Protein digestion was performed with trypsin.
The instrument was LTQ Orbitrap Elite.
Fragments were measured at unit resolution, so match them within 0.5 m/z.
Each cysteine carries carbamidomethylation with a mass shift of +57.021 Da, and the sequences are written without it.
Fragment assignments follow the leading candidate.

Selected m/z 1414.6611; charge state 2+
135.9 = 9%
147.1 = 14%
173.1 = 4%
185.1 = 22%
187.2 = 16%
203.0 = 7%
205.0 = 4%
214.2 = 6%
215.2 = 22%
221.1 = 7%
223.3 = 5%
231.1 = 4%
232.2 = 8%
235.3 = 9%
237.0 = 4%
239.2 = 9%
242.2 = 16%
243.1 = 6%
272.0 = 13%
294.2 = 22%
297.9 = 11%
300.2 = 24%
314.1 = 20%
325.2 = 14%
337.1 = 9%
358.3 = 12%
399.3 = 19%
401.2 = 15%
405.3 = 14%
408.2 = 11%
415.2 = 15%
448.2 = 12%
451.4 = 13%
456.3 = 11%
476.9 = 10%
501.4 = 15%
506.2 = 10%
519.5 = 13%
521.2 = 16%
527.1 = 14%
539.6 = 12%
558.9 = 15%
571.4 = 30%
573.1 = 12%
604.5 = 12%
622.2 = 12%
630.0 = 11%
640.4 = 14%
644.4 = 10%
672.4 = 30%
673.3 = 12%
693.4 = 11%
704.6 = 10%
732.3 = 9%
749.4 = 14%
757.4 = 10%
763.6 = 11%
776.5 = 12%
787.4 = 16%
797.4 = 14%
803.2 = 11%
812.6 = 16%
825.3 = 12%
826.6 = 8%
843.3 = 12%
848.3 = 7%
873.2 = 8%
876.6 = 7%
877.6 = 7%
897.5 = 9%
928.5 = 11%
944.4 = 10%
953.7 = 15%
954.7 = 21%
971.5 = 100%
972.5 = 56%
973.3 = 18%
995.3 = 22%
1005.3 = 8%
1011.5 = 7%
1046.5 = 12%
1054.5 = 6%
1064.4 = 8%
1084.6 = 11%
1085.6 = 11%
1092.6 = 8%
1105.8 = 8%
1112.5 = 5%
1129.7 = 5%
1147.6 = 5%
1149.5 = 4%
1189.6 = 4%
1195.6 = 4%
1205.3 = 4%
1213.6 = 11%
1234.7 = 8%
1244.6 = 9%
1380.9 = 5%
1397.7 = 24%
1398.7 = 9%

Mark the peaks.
{"147.1": "y1 +K", "294.2": "y2 +F", "408.2": "y3 +N", "571.4": "y4 +Y", "672.4": "y5 +T", "787.4": "y6 +D", "971.5": "y8 +PS", "1084.6": "y9 +L", "1213.6": "y10 +E", "1397.7": "y12 +PS", "215.2": "b2 +TL", "848.3": "b9", "1195.6": "y10-H2O", "399.3": "b4-H2O", "1064.4": "b11-H2O", "187.2": "a2", "1054.5": "a11", "673.3": "y5 isotope", "972.5": "y8 isotope", "1398.7": "y12 isotope"}

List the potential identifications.
TLTTSATGDSFTFTPSELPSDTYNFK
Posterior probability: 0.99
Also possible: nothing close

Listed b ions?
b2 and b9.

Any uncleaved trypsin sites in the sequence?
None.